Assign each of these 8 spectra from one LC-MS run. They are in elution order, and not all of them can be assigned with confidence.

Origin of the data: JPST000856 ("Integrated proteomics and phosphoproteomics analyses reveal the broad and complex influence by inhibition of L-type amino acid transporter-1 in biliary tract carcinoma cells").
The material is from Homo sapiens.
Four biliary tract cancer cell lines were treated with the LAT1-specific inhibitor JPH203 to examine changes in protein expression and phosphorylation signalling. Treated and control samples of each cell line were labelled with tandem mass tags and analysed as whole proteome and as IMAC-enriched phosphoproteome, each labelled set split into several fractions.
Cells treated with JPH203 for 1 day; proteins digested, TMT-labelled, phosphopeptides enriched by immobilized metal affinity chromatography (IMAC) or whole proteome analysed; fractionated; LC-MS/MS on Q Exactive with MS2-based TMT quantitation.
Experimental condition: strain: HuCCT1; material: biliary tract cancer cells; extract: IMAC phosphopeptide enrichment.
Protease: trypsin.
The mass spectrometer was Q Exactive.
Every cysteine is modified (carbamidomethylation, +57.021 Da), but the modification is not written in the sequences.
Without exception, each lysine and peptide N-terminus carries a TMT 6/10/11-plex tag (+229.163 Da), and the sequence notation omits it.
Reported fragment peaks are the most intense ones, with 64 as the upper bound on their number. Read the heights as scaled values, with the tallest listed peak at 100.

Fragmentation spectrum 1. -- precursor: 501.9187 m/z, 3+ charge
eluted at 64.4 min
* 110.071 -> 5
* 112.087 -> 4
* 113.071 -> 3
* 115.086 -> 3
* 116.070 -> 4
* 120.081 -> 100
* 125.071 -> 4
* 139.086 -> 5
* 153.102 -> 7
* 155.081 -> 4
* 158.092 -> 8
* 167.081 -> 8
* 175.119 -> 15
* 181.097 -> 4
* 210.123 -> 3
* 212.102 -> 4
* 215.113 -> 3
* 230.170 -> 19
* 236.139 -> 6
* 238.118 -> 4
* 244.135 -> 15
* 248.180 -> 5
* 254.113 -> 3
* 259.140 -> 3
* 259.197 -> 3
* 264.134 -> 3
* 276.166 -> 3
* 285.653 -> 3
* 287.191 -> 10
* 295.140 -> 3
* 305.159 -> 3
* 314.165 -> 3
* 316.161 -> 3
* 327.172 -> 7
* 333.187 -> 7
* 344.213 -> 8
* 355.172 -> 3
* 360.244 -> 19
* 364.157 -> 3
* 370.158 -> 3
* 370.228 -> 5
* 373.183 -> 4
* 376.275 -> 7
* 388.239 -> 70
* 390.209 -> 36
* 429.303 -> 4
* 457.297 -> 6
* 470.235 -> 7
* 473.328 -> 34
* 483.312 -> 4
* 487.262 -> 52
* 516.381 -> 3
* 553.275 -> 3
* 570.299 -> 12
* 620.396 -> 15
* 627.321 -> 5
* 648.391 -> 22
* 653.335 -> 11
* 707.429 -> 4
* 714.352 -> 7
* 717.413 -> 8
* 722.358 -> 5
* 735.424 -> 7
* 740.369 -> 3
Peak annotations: 175.12 (y1); 276.17 (y2); 333.19 (y3); 390.21 (y4); 487.26 (y5); 244.14 (y5²⁺); 287.19 (b1); 388.24 (b2); 648.39 (b4); 735.42 (b5); 158.09 (y1-NH3); 259.14 (y2-NH3); 316.16 (y3-NH3); 373.18 (y4-NH3); 470.24 (y5-NH3); 570.30 (y6-H3PO4); 285.65 (y6-H3PO4²⁺); 370.23 (b2-H2O); 483.31 (b3-H2O); 717.41 (b5-H2O); 259.20 (a1); 360.24 (a2); 473.33 (a3); 620.40 (a4); 707.43 (a5); 155.08 (internal-PG); 212.10 (internal-PGG); 112.09 (immonium R-NH3); 120.08 (immonium F); 230.17 (whole tag)
Sequence: GTLFSTT(ph)PGGTR, confident, 98%
Calculated monoisotopic mass: 1502.7333 Da | Specificity: one end was not made by the enzyme

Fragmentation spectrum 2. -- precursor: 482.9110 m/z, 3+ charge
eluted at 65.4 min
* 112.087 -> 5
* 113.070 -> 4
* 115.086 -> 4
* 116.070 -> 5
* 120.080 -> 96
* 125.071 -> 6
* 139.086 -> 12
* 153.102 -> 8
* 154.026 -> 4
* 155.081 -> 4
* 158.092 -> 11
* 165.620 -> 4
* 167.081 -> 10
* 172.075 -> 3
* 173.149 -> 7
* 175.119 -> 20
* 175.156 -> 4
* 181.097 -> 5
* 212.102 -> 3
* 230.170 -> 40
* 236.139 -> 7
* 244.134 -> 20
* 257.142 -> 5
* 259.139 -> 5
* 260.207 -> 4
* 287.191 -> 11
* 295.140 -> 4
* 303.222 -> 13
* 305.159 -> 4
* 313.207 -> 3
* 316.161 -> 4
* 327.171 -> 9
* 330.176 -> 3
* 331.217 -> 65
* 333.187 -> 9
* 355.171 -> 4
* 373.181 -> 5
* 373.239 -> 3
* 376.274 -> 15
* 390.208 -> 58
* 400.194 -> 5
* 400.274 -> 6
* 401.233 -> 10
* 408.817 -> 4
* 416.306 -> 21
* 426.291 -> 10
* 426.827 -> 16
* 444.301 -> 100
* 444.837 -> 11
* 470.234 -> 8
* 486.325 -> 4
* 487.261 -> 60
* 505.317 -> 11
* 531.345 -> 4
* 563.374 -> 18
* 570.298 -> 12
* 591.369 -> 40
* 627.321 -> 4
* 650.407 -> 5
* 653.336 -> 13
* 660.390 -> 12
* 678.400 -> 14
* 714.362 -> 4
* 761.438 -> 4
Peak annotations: 175.12 (y1); 333.19 (y3); 390.21 (y4); 487.26 (y5); 244.13 (y5²⁺); 331.22 (b1); 444.30 (b2); 591.37 (b3); 678.40 (b4); 158.09 (y1-NH3); 259.14 (y2-NH3); 316.16 (y3-NH3); 373.18 (y4-NH3); 470.23 (y5-NH3); 570.30 (y6-H3PO4); 426.29 (b2-H2O); 660.39 (b4-H2O); 761.44 (b5-H2O); 303.22 (a1); 416.31 (a2); 563.37 (a3); 650.41 (a4); 155.08 (internal-PG); 212.10 (internal-PGG); 112.09 (immonium R-NH3); 120.08 (immonium F); 230.17 (whole tag)
Sequence: TLFSTT(ph)PGGTR, fairly confident, 90% or TLFST(ph)TPGGTR, doubtful, 10%
Too few site-determining ions to place the modification firmly.
Calculated monoisotopic mass: 1445.7119 Da | Specificity: one end was not made by the enzyme

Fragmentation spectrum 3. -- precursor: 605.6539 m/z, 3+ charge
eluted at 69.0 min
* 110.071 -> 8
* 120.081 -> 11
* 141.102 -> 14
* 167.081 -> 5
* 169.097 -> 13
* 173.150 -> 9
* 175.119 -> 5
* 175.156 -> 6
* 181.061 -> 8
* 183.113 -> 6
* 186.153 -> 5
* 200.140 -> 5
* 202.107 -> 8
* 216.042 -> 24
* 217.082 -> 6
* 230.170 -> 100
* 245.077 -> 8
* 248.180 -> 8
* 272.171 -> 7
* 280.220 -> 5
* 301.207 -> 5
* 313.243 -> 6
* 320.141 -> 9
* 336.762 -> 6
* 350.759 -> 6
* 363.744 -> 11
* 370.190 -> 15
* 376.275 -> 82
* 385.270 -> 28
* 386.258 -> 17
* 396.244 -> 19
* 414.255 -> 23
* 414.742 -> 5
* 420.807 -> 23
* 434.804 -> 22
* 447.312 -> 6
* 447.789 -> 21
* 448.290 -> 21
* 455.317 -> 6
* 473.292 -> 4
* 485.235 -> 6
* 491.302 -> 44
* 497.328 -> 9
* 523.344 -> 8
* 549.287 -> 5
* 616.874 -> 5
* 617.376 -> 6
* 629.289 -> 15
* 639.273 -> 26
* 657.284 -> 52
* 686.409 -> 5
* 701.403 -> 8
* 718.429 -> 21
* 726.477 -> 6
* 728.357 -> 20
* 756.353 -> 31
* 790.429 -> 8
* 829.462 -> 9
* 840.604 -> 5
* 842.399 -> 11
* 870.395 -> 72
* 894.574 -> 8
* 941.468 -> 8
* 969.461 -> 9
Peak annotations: 376.28 (y1); 491.30 (y2); 718.43 (y4); 414.26 (b2); 657.28 (b3); 756.35 (b4); 870.40 (b5); 969.46 (b6); 473.29 (y2-H2O); 701.40 (y4-NH3); 829.46 (y5-NH3); 414.74 (y5-H2O²⁺); 396.24 (b2-H2O); 639.27 (b3-H2O); 386.26 (a2); 629.29 (a3); 728.36 (a4); 842.40 (a5); 941.47 (a6); 216.04 (immonium Y(ph)); 230.17 (whole tag)
Sequence: PSY(ph)VNVQNLDK, confident, 98%
Calculated monoisotopic mass: 1813.9381 Da | Taxon: Homo sapiens | Specificity: one end was not made by the enzyme

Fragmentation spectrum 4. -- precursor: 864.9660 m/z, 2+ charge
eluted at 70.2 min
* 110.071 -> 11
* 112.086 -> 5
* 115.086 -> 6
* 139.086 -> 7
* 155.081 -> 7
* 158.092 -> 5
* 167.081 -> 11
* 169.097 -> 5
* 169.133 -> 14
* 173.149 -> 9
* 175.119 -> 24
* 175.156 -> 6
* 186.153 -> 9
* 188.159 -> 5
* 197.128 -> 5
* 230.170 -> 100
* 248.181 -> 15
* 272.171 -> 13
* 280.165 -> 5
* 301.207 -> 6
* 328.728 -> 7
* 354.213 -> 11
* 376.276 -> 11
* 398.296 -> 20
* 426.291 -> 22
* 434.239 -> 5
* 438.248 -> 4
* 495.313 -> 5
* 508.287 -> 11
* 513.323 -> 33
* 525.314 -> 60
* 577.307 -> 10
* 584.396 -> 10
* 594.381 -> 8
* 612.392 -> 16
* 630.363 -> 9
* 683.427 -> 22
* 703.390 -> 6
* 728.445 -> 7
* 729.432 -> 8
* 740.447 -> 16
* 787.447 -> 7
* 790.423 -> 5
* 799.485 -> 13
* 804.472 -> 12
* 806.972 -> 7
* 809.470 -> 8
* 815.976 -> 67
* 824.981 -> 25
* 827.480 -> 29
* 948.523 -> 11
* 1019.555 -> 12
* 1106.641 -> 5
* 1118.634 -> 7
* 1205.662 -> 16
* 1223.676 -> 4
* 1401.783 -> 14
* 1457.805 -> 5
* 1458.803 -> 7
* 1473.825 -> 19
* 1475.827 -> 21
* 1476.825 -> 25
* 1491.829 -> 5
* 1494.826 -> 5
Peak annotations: 175.12 (y1); 525.31 (y5); 426.29 (b2); 513.32 (b3); 612.39 (b4); 683.43 (b5); 740.45 (b6); 827.48 (b7); 158.09 (y1-NH3); 354.21 (y3-NH3); 508.29 (y5-NH3); 804.47 (y8-H3PO4); 948.52 (y10-H3PO4); 1019.56 (y11-H3PO4); 1118.63 (y12-H3PO4); 1205.66 (y13-H3PO4); 495.31 (b3-H2O); 594.38 (b4-H2O); 809.47 (b7-H2O); 1106.64 (b10-H3PO4); 398.30 (a2); 584.40 (a4); 799.49 (a7); 815.98 (parent-H3PO4²⁺); 155.08 (internal-PG); 169.13 (internal-PV-CO); 197.13 (internal-PV); 112.09 (immonium R-NH3); 230.17 (whole tag)
Sequence: PVSVAGSPLS(ph)PGPVR, fairly confident, 95%
Calculated monoisotopic mass: 1727.9174 Da | Taxon: Homo sapiens

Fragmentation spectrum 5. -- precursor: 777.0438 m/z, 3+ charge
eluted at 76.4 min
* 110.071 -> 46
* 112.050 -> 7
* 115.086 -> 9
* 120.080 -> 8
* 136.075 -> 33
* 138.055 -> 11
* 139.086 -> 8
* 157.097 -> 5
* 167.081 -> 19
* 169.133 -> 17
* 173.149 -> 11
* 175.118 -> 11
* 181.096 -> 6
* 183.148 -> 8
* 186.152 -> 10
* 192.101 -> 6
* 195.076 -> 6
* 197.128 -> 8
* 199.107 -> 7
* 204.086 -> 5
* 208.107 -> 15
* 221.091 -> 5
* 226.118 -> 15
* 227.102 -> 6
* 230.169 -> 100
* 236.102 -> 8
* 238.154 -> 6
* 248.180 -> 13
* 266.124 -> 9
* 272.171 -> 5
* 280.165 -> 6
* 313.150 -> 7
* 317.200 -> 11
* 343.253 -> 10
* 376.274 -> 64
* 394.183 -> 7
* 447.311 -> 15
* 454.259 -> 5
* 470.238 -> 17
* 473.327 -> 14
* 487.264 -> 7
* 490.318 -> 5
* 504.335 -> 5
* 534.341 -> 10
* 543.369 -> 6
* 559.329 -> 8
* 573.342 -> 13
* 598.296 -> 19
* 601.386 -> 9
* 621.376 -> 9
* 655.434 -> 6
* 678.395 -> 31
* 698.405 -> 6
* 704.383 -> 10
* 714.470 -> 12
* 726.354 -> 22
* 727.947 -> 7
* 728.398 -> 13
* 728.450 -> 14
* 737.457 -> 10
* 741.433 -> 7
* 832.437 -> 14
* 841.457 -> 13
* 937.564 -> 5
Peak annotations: 376.27 (y1); 504.34 (y2); 601.39 (y3); 343.25 (b1); 573.34 (b3); 704.38 (b4); 832.44 (b5); 136.08 (immonium Y); 230.17 (whole tag)
Sequence: LTEMQVESSYYS(ph)PQK at M+1, tentative, 40% or LTEMQVESSY(ph)YSPQK at M+1, doubtful, 10% or LTEMQVESSYY(ph)SPQK at M+1, doubtful, 10% or LTEMQVES(ph)SYYSPQK at M+1, doubtful, 5% or another sequence or form, doubtful, 35%
Too few site-determining ions to place the modification firmly.

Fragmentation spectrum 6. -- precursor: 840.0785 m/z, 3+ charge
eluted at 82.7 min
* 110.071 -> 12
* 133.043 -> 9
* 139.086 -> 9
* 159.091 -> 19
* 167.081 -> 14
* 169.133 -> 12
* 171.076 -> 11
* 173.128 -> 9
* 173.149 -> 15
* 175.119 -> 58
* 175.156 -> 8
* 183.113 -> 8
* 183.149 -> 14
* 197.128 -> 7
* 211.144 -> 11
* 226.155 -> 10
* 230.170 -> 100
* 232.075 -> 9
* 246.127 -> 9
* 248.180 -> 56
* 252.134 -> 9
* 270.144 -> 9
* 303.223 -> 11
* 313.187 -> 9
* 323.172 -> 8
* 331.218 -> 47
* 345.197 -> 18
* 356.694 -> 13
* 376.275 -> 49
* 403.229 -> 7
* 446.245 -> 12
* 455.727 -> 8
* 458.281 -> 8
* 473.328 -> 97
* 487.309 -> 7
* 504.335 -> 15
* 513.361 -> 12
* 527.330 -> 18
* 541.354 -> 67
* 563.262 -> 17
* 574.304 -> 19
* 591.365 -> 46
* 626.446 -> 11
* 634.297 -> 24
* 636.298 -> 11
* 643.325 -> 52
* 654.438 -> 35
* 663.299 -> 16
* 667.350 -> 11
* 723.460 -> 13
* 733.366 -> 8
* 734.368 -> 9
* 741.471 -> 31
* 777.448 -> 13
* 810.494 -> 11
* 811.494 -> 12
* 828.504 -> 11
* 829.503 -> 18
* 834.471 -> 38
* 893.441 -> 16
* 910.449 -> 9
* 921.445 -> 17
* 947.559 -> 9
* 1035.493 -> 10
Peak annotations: 175.12 (y1); 403.23 (y3); 563.26 (y4); 634.30 (y5); 733.37 (y6); 921.45 (y8); 1035.49 (y9); 331.22 (b1); 541.35 (b3); 654.44 (b4); 741.47 (b5); 828.50 (b6); 723.46 (b5-H2O); 810.49 (b6-H2O); 303.22 (a1); 513.36 (a3); 626.45 (a4); 133.04 (immonium C(cam)); 230.17 (whole tag); 734.37 (y6 isotope); 811.49 (b6-H2O isotope); 829.50 (b6 isotope)
Sequence: TPLLSSLS(ph)ATSNNSTVACIDR at M+2, tentative, 55% or TPLLSSLSAT(ph)SNNSTVACIDR at M+2, doubtful, 15% or TPLLSSLSATS(ph)NNSTVACIDR at M+2, doubtful, 10% or TPLLSSLS(ph)ATSN(deam)NSTVACIDR at M+1, doubtful, 10%
Taxon: Homo sapiens

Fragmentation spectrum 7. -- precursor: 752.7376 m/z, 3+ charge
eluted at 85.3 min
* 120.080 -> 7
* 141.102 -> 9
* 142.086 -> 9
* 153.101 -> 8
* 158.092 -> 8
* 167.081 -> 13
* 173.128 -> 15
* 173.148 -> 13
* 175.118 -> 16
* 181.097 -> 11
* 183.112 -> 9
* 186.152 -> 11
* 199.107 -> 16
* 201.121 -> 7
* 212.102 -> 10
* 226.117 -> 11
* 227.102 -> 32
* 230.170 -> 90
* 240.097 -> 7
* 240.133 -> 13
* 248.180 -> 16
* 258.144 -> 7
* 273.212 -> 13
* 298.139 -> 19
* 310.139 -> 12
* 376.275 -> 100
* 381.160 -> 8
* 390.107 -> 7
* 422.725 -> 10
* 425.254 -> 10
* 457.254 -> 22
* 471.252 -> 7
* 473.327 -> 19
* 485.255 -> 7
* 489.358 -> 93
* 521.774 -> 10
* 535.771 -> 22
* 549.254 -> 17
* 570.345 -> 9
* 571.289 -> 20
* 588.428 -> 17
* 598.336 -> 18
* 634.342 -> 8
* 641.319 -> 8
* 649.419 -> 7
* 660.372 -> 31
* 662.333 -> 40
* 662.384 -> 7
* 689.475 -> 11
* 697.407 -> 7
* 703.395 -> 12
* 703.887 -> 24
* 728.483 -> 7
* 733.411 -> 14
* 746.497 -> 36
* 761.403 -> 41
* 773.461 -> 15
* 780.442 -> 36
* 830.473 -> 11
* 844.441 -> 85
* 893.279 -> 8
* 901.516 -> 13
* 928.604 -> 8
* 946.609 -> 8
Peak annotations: 376.28 (y1); 489.36 (y2); 588.43 (y3); 689.48 (y4); 746.50 (y5); 946.61 (y7); 549.25 (b3); 662.33 (b4); 761.40 (b5); 728.48 (y5-H2O); 928.60 (y7-H2O); 485.26 (b3-CH4SO); 598.34 (b4-CH4SO); 697.41 (b5-CH4SO); 844.44 (b6-H3PO4); 634.34 (a4); 733.41 (a5); 240.13 (internal-SLG-H2O); 258.14 (internal-SLG); 298.14 (internal-PEA); 230.17 (whole tag)
Sequence: DM(ox)GLVT(ph)PEAASLGTVIK, confident, 99%
Calculated monoisotopic mass: 2255.1890 Da | Taxon: Homo sapiens

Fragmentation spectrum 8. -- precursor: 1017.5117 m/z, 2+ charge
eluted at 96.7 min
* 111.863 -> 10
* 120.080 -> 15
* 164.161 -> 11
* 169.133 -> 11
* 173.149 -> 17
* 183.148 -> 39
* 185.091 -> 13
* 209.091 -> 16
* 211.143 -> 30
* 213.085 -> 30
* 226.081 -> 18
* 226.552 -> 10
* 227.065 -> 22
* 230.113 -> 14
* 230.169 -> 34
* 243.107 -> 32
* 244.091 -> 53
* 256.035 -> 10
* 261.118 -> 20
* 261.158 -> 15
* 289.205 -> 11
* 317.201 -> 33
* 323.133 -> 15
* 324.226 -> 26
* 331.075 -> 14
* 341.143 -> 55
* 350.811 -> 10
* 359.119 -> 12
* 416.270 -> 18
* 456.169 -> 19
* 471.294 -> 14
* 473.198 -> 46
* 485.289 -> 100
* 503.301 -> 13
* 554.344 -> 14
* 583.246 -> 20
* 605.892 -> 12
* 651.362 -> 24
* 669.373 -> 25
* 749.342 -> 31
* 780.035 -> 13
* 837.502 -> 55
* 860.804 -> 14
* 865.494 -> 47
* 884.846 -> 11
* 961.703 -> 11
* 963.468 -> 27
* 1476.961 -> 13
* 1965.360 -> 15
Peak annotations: 261.12 (y2); 473.20 (y4); 317.20 (b1); 416.27 (b2); 503.30 (b3); 963.47 (b7); 243.11 (y2-H2O); 244.09 (y2-NH3); 359.12 (y3-NH3); 456.17 (y4-NH3); 583.25 (y5-H2O); 485.29 (b3-H2O); 669.37 (b5-H3PO4); 749.34 (b5-H2O); 865.49 (b7-H3PO4); 289.21 (a1); 183.15 (internal-PL-CO); 185.09 (internal-SP); 211.14 (internal-PL); 213.09 (internal-PD); 261.16 (internal-LF); 324.23 (internal-PLL); 341.14 (internal-QPD); 471.29 (internal-PLLF); 120.08 (immonium F); 230.17 (whole tag)
Sequence: SVSPS(ph)PVPLLFQPDQN, leaning, 75% or SVS(ph)PSPVPLLFQPDQN, doubtful, 15%
Too few site-determining ions to place the modification firmly.